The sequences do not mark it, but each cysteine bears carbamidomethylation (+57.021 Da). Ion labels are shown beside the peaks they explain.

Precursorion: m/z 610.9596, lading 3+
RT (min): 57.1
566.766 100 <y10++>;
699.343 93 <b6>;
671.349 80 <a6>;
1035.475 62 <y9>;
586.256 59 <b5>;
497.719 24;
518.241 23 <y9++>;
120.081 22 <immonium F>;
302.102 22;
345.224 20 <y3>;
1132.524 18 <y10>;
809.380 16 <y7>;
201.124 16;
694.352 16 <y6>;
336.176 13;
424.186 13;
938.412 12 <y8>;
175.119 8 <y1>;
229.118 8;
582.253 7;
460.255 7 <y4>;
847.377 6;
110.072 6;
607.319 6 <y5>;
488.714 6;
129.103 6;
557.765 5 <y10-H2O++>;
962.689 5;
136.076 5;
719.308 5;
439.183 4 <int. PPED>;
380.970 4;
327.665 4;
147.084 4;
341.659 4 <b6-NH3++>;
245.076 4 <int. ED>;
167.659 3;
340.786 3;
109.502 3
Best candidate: ERGENIPPEDSFDVAR
Assignment confidence: 99%
PTMs: none; Calculated mass: 1829.8544 Da; Error: +1.4 ppm; Backbone bonds with an ion: 10 of 15; Observed mass: 1829.857 Da; Order taken from the database: E1-N5, V14-A15

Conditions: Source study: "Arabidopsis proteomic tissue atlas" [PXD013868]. Sampled organism(s): Arabidopsis thaliana. Recorded for this sample: strain: Columbia-0; genotype: wild type. The peptides come from proteins digested with trypsin. The fragmentation method was HCD, and the measurements were made on Q Exactive HF.